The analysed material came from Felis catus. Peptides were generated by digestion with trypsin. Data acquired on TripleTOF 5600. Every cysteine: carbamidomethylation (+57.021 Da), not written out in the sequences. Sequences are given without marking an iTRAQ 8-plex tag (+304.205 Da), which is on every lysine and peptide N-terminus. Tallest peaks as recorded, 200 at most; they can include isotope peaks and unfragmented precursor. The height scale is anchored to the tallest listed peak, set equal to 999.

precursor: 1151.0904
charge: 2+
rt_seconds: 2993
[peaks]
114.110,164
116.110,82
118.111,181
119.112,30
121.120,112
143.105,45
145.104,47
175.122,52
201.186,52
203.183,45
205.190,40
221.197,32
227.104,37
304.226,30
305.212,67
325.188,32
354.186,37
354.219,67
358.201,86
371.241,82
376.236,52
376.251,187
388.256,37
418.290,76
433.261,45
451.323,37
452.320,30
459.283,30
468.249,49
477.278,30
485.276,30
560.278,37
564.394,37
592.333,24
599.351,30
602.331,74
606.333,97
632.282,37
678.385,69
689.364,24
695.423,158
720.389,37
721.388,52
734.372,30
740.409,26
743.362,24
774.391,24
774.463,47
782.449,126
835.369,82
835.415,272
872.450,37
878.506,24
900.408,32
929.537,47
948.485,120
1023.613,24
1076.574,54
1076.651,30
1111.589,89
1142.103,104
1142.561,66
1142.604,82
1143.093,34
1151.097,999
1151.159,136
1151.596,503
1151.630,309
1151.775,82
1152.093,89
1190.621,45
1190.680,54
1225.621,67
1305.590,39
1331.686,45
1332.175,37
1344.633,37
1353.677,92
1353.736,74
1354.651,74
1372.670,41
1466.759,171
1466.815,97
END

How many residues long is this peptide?
17 residues long.

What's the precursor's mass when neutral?
Result 2300.166 Da; calc: (m/z − 1.00728) × 2.

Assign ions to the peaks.
114.110 is reporter, 116.110 is reporter, 118.111 is reporter, 119.112 is reporter, 121.120 is reporter, 175.122 is y1, 305.212 is intact tag, 325.188 is int. PLN, 354.219 is y3-NH3, 371.241 is y3, 376.251 is b1, 459.283 is b2-H2O, 468.249 is y4-NH3, 485.276 is y4, 606.333 is b3, 678.385 is y6-NH3, 695.423 is y6, 720.389 is b4, 782.449 is y7, 835.415 is b5, 929.537 is y8, 948.485 is b6, 1076.574 is y9, 1142.103 is p-H2O^2, 1142.561 is p-NH3^2, 1142.604 is p-H2O^2 iso1, 1151.097 is p^2, 1151.596 is p^2 iso1, 1152.093 is p^2 iso2, 1190.621 is y10, 1225.621 is b8, 1353.677 is y11, 1354.651 is b9-H2O, 1372.670 is b9, 1466.759 is y12

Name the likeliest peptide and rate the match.
* ATENDIYNFFSPLNPVR (near certain)

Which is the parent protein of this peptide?
RRM domain-containing protein (HNRNPH1, A0ABI7ZRR1), residues 300 to 316; it is shared, with other genes numbering 1.